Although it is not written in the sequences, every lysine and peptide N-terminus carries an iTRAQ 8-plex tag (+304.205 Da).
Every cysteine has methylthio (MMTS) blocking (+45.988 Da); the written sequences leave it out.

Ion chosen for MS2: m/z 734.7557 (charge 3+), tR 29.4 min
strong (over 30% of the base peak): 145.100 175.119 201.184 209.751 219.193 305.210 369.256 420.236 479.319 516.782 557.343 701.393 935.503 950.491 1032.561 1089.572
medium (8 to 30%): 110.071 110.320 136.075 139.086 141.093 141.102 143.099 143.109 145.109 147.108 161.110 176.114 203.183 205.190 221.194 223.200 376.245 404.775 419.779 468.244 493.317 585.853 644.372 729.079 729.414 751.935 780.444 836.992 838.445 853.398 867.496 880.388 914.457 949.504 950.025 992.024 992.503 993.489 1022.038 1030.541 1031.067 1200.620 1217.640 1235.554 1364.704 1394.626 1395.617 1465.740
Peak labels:
  175.12 y1 +R
  644.37 y5
  701.39 y6 +G
  838.45 y7 +H
  935.50 y8 +P
  1032.56 y9 +P
  516.78 y9^2+
  1089.57 y10 +G
  1217.64 y11 +Q
  1364.70 y12 +F
  1465.74 y13 +T
  369.26 b1^2+ +K
  419.78 b2^2+ +T
  493.32 b3^2+ +F
  557.34 b4^2+ +Q
  585.85 b5^2+ +G
  1200.62 y11-NH3
  729.08 p-NH3^3+
  110.07 Imm-H
  305.21 whole tag
  729.41 p-NH3^3+ isotope
Assignment: KTFQGPPHGIQVER, probability 99%
Modifications: only the fixed ones; Error: -3.5 ppm; Matched intensity: 39%; Precursor neutral mass: 2201.245 Da; Specificity: one end was not made by the enzyme

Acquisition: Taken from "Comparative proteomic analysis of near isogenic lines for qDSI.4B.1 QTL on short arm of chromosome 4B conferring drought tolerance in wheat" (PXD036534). The sample analysed here came from Triticum aestivum. Near-isogenic wheat lines differing at the drought tolerance QTL qDSI.4B.1 on chromosome 4BS (tolerant versus susceptible isolines) were grown under well-watered or drought stress conditions, and flag leaves were sampled 7 days after anthesis. Leaf proteomes were compared by iTRAQ 8-plex labelling to find proteins behind the tolerance, with three biological replicates. Recorded for this sample: strain: near-isogenic line pair qDSI.4B.1-8; material: flag leaf; time: 7 days after anthesis; fraction: 8. The protein sample was treated with trypsin for digestion. Instrument | Q Exactive HF.